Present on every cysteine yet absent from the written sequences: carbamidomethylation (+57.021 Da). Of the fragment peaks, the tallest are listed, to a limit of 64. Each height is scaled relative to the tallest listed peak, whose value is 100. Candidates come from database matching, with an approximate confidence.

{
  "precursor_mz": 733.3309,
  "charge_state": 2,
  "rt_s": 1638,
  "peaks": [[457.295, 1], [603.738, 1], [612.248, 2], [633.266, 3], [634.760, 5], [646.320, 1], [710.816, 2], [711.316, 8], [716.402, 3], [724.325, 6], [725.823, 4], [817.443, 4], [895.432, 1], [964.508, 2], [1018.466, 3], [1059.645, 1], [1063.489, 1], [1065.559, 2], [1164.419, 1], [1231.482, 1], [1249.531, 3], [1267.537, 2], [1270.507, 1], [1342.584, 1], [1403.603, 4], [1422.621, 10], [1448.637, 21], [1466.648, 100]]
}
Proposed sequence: VVPEELLQTDNR plus an iron(III) ion in place of three protons (+52.911 Da), site not determined
Estimated confidence: 0.35
Lower-ranked matches: none
Annotation: 724.325 (parent-H2O(2+)) | 1267.537 (y10)

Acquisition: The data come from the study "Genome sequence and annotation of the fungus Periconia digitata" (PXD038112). Sampled organism(s): Periconia digitata. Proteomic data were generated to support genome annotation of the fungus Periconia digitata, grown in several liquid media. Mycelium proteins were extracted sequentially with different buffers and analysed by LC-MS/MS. The sample: strain: Y3 (CNCM I-4278); material: mycelium. Digestion was done with trypsin. The mass spectrometer was timsTOF Pro.